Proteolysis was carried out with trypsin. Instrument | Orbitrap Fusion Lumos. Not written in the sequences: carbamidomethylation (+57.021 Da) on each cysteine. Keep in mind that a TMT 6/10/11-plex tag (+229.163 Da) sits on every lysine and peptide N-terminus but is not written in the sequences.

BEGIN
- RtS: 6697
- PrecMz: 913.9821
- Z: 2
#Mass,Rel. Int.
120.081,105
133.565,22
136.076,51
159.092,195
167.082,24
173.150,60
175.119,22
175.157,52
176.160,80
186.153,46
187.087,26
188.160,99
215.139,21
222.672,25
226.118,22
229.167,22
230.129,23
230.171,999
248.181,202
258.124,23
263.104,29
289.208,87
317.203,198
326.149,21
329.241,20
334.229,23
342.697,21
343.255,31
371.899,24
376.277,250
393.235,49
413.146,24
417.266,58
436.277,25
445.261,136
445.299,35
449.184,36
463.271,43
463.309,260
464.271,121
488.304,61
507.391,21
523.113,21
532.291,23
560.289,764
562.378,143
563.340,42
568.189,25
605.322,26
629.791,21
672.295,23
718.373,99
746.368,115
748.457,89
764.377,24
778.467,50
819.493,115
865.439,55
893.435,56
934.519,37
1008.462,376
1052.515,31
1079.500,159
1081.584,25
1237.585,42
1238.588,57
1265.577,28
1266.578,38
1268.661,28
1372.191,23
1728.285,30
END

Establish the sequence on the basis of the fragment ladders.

The precursor m/z of 913.9821 at charge 2+ translates to a neutral mass of 1825.950 Da.

In the y series, reading runs from the C-terminus and begins at water plus a proton (19.018):
y1 376.277: +357.259 = K(+229.16)
y2 463.309: +87.032 = S
y3 562.378: +99.069 = V
y4 748.457: +186.079 = W
y5 819.493: +71.036 = A
y6 934.519: +115.026 = D
y7 1081.584: +147.065 = F
Last y ion to MH+: 745.37 = an open gap

b series, N-terminal residue first, counted from a proton (1.007):
b1 317.203: +316.196 = S with the terminal +229.16
b2 445.261: +128.058 = Q
b3 560.289: +115.028 = D
b4 746.368: +186.079 = W
b5 893.435: +147.067 = F
b6 1008.462: +115.027 = D
b7 1079.500: +71.038 = A
b8 1265.577: +186.077 = W
Beyond the last b ion, up to the whole peptide (MH+, less water): 543.37 = an open gap

The peptide assignment is SQDWFDAWVSK, for which the calculated mass is 1825.940 Da.

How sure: confident
Peak assignments: 120.081 is imm(F), 159.092 is imm(W), 230.129 is int(AW-CO), 230.171 is cleaved tag, 258.124 is int(AW), 263.104 is int(FD), 289.208 is a1, 317.203 is b1, 376.277 is y1, 417.266 is a2, 445.261 is b2, 445.299 is y2-H2O, 449.184 is int(DWF), 463.309 is y2, 532.291 is a3, 560.289 is b3, 562.378 is y3, 718.373 is a4, 746.368 is b4, 748.457 is y4, 819.493 is y5, 865.439 is a5, 893.435 is b5, 934.519 is y6, 1008.462 is b6, 1079.500 is b7, 1081.584 is y7, 1237.585 is a8, 1238.588 is a8 isotope, 1265.577 is b8, 1266.578 is b8 isotope